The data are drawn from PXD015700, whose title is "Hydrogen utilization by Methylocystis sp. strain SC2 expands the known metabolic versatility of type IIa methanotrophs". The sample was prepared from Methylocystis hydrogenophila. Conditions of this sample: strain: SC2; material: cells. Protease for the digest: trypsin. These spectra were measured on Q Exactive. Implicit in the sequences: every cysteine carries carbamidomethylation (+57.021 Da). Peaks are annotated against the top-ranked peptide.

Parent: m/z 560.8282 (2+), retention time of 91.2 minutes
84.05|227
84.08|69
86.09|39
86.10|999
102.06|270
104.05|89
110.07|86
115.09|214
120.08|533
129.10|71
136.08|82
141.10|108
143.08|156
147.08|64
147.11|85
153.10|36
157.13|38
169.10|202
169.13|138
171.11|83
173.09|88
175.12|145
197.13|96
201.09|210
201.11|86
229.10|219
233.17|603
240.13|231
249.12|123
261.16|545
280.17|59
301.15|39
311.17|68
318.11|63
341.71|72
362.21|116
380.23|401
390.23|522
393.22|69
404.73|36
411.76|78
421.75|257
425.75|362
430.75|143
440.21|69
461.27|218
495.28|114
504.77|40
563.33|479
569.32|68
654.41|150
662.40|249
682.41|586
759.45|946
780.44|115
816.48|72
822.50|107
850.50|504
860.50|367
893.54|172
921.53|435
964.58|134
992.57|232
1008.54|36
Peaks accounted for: 86.10 imm L/I, 120.08 imm F, 169.13 int. PV-CO, 171.11 int. GL, 175.12 y1, 197.13 int. PV, 233.17 a2, 249.12 int. FT, 261.16 b2, 362.21 b3, 380.23 y7^2+, 393.22 y3, 421.75 y8-H2O^2+, 430.75 y8^2+, 495.28 y9-H2O^2+, 563.33 y5, 662.40 y6, 759.45 y7, 860.50 y8
Possible peptides:
1. LFTPVGLAFR (0.99)
Formula: C55H85N13O12
Theoretical neutral mass: 1119.6441 Da
Explained intensity: 48%
Bond coverage: 6 of 9
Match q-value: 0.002
Neutral mass: 1119.642 Da
Order not fixed by the main ion series: L1-F2, G6-L7, A8-F9